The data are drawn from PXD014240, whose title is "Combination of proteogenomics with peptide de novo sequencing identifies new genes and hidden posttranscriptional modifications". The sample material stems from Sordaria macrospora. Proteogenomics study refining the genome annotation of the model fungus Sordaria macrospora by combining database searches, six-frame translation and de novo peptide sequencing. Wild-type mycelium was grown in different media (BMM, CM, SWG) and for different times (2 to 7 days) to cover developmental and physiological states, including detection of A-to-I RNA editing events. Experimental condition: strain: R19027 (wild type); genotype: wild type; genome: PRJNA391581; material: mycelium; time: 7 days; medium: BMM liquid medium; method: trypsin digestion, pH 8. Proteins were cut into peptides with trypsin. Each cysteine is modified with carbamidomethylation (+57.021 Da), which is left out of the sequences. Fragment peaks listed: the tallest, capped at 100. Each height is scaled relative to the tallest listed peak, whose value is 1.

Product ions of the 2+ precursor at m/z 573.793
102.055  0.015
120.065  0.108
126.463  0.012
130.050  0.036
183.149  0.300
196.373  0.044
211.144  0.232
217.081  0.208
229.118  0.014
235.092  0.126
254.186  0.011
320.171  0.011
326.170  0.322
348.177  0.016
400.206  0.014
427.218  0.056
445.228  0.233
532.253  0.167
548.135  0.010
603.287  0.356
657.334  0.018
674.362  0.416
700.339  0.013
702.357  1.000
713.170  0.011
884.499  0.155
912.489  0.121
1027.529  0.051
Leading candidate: RYPDAVPIDT
Certainty: high
Chemical formula: C51H79N13O17
Calculated mass: 1145.5717 Da
Share of listed intensity explained: 96%
Bonds covered: 7 of 9
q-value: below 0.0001
Measured neutral mass: 1145.571 Da
Peak labels:
102.055,y1-H2O
120.065,y1
183.149,internal PI-CO
211.144,internal PI
217.081,y2-H2O
229.118,internal ID
235.092,y2
320.171,b2
326.170,internal PID
348.177,y3
400.206,b7++
427.218,y4-H2O
445.228,y4
532.253,b4
603.287,b5
674.362,a6
702.357,b6
884.499,a8
912.489,b8
1027.529,b9